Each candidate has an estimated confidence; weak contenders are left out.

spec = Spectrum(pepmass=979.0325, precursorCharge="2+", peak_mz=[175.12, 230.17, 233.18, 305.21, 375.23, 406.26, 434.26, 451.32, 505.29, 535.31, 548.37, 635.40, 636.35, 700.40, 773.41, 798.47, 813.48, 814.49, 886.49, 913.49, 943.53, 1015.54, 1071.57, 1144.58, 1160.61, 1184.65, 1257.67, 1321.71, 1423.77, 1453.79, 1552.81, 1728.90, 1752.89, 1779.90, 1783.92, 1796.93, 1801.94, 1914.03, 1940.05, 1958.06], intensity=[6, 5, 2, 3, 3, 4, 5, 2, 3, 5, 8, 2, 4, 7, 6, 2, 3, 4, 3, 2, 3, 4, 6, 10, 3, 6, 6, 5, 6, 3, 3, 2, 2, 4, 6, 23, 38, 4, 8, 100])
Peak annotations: 175.12 [y1]; 375.23 [y3]; 700.40 [y6]; 813.48 [y7]; 1071.57 [y9]; 1184.65 [y10]; 1321.71 [y11]; 406.26 [b1]; 535.31 [b2]; 636.35 [b3]; 773.41 [b4]; 886.49 [b5]; 1015.54 [b6]; 1144.58 [b7]; 1257.67 [b8]; 1453.79 [b10]; 305.21 [whole tag]
Peptide: [+304.2071]-TETHLEELPVETVR
Confidence in the match: 99%
Also possible: none
Formula: C79[13C]7H142N20[15N]2O29; Intensity explained: 27%; Bonds covered: 11 of 13; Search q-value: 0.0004; Source protein: A-kinase anchor protein 12 isoform X1 (AKAP12, A0A9F3QTQ0); Position in protein: 1948-1961; Protein's organism: Python bivittatus

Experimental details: Taxon: Python bivittatus. Conditions of this sample: material: heart ventricle tissue; mixed: pooled feeding timepoints (TMT multiplex). Cleavage enzyme: trypsin. Spectra were acquired on Q Exactive HF-X. Where isotope peaks gave a fragment's charge, it was converted to its singly charged m/z.